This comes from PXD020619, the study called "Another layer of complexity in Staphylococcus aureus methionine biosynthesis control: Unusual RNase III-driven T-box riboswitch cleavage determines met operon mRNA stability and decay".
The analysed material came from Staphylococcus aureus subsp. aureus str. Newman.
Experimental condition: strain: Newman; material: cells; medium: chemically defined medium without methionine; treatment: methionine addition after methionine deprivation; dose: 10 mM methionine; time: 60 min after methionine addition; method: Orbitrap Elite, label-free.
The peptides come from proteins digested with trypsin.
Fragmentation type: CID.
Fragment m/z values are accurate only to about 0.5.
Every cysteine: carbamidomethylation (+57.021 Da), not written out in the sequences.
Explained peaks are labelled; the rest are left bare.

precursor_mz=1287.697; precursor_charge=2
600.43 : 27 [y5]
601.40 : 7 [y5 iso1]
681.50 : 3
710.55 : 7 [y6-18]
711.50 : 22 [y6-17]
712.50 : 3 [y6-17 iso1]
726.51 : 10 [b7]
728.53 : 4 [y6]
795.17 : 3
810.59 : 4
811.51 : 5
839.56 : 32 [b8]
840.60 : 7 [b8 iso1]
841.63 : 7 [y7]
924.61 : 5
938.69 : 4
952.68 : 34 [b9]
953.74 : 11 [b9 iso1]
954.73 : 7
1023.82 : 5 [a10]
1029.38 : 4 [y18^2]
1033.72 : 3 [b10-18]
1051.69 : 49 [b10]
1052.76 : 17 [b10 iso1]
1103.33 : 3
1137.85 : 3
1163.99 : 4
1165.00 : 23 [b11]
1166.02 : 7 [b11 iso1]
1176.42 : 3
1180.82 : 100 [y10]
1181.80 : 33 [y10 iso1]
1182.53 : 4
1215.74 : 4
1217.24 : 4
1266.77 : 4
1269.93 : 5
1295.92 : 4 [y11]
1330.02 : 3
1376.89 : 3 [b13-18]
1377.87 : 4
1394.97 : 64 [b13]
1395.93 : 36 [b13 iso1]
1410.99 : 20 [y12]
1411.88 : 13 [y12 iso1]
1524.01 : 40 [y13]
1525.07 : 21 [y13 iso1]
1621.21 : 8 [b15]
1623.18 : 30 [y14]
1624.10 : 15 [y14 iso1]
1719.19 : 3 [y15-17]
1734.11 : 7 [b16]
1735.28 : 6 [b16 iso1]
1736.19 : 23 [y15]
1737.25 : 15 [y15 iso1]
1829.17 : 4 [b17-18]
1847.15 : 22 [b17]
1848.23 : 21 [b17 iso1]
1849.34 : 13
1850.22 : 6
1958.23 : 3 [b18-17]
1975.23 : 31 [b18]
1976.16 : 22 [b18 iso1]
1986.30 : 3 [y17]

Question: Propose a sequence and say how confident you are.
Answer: AAIFDAHLLVLDDPELIQPIQDK
Confidence in the match: 0.99

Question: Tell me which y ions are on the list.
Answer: y5, y6, y7, y10, y11, y12, y13, y14, y15, y17 and y18.

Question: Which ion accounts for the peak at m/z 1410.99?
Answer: m/z 1410.99 is y12: the last 12 residues (DDPELIQPIQDK), charge 1+.

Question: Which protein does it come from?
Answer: Phosphoenolpyruvate-protein phosphotransferase (ptsI, P51183), residues 72 to 94 (other genes whose proteins hold it: 2).

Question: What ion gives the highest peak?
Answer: The annotation at m/z 1180.82 is y10, which stands for the last 10 residues (PELIQPIQDK), charge 1+.